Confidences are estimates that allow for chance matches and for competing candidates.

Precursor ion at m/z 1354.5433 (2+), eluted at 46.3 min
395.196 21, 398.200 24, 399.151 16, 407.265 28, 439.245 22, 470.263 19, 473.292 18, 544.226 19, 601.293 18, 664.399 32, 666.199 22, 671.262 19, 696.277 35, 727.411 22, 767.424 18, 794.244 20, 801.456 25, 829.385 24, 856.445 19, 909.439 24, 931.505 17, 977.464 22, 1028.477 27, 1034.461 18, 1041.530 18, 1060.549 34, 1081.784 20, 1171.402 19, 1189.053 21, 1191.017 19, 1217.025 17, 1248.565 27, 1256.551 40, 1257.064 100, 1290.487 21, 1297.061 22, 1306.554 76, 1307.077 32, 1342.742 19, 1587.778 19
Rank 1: IGEEDS(+79.97)T(+79.97)DDEDGLLEEHKEFLK (prob. 0.60)
Assignments:
| m/z | ion |
|---|---|
| 407.265 | y3 |
| 544.226 | b5 |
| 664.399 | y5 |
| 801.456 | y6 |
| 1041.530 | y8-18 |
| 1342.742 | y11 |

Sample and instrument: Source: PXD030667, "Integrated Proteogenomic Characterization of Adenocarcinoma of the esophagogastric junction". The sample is from Homo sapiens. Protease used: trypsin. Instrument of acquisition: autoflex.